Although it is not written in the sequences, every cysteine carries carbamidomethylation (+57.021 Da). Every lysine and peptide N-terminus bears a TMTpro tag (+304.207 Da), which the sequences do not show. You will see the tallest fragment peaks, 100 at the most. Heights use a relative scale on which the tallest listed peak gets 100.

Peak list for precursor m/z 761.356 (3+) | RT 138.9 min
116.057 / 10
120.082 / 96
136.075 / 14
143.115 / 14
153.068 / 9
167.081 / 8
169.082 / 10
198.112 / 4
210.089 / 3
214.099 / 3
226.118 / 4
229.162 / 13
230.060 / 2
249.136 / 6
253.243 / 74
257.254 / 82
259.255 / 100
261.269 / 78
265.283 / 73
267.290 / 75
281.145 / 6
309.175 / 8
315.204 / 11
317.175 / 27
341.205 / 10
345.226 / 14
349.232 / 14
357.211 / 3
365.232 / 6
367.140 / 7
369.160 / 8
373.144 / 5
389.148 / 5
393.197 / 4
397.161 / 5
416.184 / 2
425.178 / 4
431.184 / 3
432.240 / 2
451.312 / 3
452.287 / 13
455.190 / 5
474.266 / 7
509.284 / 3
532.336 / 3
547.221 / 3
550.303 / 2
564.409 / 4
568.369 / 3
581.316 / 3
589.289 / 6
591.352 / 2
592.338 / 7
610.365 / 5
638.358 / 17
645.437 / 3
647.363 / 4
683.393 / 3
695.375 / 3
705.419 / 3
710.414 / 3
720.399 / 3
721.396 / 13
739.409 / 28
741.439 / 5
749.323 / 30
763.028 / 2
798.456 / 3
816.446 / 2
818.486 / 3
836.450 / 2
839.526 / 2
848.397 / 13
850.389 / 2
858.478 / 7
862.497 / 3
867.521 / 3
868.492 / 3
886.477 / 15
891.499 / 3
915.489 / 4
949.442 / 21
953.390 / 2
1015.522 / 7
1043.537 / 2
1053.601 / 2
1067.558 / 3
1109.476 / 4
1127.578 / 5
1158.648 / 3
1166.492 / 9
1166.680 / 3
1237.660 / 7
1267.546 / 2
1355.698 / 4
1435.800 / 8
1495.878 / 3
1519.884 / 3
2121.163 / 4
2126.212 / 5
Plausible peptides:
- FWTFETGCTVCDEGLR (prob. 0.99)
Modifications: only the fixed ones
Chemical formula: C94[13C]7H149N23[15N]2O31S2
Monoisotopic mass: 2281.0468 Da
Share of listed intensity explained: 27%
Backbone bonds with an ion: 13 of 15
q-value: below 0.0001
Order not fixed by the main ion series: G14-R16
Peak assignments: 120.082 Imm-F; 345.226 y3; 416.184 y7-NH3²⁺; 452.287 b1; 474.266 y4; 589.289 y5; 610.365 a2; 638.358 b2; 721.396 b3-H2O; 739.409 b3; 749.323 y6; 848.397 y7; 858.478 a4; 886.477 b4; 949.442 y8; 1015.522 b5; 1109.476 y9; 1166.492 y10; 1267.546 y11

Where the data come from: Sample organism: Cricetulus griseus. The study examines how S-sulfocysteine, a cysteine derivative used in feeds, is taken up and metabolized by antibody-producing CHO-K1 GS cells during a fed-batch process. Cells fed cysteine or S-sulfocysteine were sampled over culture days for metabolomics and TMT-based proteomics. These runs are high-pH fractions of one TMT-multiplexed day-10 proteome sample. The protease here was trypsin. Instrument used: timsTOF Pro.